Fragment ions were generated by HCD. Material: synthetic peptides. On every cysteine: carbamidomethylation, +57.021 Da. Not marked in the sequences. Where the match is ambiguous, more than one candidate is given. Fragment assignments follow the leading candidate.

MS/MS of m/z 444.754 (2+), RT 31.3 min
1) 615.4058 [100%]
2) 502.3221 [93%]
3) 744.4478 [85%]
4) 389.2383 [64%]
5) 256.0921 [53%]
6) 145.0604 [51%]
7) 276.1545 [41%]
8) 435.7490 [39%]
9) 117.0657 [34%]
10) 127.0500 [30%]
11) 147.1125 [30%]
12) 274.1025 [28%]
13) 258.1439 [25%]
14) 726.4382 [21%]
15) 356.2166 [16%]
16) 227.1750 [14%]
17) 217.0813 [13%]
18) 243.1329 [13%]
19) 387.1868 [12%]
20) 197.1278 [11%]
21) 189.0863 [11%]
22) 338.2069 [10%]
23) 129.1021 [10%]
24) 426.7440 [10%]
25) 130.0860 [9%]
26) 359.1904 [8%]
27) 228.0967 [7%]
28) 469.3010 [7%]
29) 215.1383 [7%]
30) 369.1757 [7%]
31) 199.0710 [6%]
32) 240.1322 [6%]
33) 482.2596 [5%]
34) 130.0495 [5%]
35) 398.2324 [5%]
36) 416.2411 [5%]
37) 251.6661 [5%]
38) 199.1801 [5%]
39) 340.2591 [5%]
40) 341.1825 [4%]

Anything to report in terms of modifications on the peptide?
No reportable modification.

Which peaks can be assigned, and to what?
y1 +K (147.1125), y2 +E (276.1545), y3 +L (389.2383), y4 +L (502.3221), y4(2+) (251.6661), y5 +I (615.4058), y6 +E (744.4478), y7(2+) +S (416.2411), b2 +GS (145.0604), b3 +E (274.1025), b4 +I (387.1868), y1-H2O (129.1021), y1-NH3 (130.0860), y2-H2O (258.1439), y6-H2O (726.4382), b2-H2O (127.0500), b3-H2O (256.0921), b4-H2O (369.1757), b5-H2O (482.2596), a2 (117.0657), a4 (359.1904), parent-H2O(2+) (435.7490), int SE-CO (189.0863), int SE-H2O (199.0710), int IL-CO (199.1801), int EI-CO (215.1383), int SE (217.0813), int IL (227.1750), int EI (243.1329), int EIL-H2O (338.2069), int ILL (340.2591), int EIL (356.2166), int EILL (469.3010)

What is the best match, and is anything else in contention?
GSEILLEK (99%)